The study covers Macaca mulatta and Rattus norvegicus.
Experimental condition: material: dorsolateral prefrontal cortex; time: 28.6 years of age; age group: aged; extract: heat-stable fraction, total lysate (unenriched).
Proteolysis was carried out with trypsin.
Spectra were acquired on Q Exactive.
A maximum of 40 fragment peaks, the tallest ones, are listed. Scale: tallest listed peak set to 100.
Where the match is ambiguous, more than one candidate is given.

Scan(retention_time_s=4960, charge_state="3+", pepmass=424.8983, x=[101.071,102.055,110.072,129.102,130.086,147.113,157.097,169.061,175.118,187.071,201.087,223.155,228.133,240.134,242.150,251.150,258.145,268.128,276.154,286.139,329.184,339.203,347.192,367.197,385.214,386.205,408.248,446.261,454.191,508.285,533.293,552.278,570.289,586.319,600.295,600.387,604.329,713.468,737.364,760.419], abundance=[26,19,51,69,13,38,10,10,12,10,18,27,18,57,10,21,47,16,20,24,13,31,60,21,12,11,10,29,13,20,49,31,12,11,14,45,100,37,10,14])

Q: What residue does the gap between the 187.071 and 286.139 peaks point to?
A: Delta = 99.068; match: valine (V) (residue mass 99.068).

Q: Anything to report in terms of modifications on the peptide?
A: No, none.

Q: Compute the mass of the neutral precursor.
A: A neutral mass of 1271.673 Da follows from (m/z − 1.00728) × 3.

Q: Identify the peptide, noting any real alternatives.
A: EGVVQGVASVAEK
ID confidence: secure

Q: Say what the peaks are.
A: 101.071 Q immonium, 102.055 a1, 129.102 y1-H2O, 130.086 y1-NH3, 147.113 y1, 157.097 int. GV, 169.061 b2-H2O, 187.071 b2, 201.087 int. AE, 228.133 int. VQ, 258.145 a3, 268.128 b3-H2O, 276.154 y2, 286.139 b3, 329.184 y3-H2O, 347.192 y3, 367.197 b4-H2O, 446.261 y4, 533.293 y5, 552.278 b6-H2O, 570.289 b6, 586.319 y6-H2O, 604.329 y6, 760.419 y8